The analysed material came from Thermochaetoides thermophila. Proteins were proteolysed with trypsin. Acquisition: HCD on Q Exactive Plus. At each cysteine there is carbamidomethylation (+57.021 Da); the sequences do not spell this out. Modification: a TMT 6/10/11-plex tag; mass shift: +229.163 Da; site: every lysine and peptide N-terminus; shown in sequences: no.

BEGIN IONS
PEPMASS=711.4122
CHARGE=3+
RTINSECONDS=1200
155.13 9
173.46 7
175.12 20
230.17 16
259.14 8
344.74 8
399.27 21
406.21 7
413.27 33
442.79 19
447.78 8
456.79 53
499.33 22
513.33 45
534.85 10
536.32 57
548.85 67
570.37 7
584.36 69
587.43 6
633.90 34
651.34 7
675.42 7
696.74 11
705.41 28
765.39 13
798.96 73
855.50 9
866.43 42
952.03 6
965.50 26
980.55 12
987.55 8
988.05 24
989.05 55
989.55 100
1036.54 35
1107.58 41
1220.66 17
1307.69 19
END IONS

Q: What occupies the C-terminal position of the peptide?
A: Arginine (R)

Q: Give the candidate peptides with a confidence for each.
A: KTHSLAAVTNDIFTR
Estimated probability: 99%

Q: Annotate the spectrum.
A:
175.12,y1
230.17,whole tag
259.14,y2-17
344.74,b2^2
406.21,y3-17
413.27,b3^2
447.78,b4-18^2
456.79,b4^2
513.33,b5^2
536.32,y4
548.85,b6^2
584.36,b7^2
587.43,b1
633.90,b8^2
651.34,y5
675.42,b9-18^2
705.41,p-18^3
765.39,y6
798.96,b11^2
855.50,b12^2
866.43,y7
965.50,y8
1036.54,y9
1107.58,y10
1220.66,y11
1307.69,y12

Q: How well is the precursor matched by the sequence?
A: The error is -0.4 ppm, given a calculated m/z of 711.4125.

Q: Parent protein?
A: Urease accessory protein ureG-like protein (CTHT_0002190, G0RZ97, Chaetomium thermophilum), residues 75 to 89.

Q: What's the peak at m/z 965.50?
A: The ion observed at m/z 965.50 is y8. It represents the last 8 residues (VTNDIFTR), charge 1+.

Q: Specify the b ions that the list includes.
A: b1, b2, b3, b4, b5, b6, b7, b8, b11 and b12.